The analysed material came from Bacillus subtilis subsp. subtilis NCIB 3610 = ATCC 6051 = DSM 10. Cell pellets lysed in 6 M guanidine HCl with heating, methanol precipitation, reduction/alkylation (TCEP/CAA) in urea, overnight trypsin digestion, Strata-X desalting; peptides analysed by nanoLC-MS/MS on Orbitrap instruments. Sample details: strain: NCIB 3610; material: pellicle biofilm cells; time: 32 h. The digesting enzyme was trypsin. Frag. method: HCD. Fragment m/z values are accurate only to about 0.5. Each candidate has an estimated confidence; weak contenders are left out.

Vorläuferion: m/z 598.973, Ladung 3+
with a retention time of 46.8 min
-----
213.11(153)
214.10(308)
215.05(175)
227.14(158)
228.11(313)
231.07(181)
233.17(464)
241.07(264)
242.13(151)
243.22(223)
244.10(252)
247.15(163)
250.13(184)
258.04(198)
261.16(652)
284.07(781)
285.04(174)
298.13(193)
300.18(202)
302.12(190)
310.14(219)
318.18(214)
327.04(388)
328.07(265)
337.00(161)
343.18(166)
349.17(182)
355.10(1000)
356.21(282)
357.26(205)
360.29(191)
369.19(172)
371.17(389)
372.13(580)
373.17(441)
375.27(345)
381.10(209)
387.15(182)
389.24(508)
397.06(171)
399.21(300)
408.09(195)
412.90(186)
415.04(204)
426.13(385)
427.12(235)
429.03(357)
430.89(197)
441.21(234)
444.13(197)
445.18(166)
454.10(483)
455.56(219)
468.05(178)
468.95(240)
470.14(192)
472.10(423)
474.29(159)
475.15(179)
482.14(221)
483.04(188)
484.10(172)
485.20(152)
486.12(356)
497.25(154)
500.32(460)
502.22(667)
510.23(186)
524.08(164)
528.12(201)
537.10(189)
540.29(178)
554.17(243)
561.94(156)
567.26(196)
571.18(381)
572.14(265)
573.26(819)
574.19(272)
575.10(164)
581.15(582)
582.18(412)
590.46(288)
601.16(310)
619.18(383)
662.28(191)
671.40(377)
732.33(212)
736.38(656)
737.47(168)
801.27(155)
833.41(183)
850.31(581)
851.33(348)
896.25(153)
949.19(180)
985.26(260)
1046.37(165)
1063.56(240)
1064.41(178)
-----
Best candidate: EGDAVFINVNYAIQNK
Confidence: high, 99%
Formula: C80H123N21O26
Intensity explained: 26%
Bonds covered: 11 of 15
Protein: Methionine-binding lipoprotein MetQ (metQ, O32167)
Organism: Bacillus subtilis
Measured neutral mass: 1793.897 Da
Order not shown by the fragments: E1-D3, A4-V5, N15-K16
Peak assignments:
y5 573.26
y4 502.22
y6 736.38
y2 261.16
y7 850.31
y3 389.24
b5 472.10
y3-H2O 371.17
b6 619.18
y7 iso1 851.33
y5 iso1 574.19
y9 1063.56
b7 732.33
y11^2+ 662.28
b3 302.12
y15^2+ or y7-NH3 833.41
y8^2+ 475.15
y9 iso1 1064.41
y6 iso1 737.47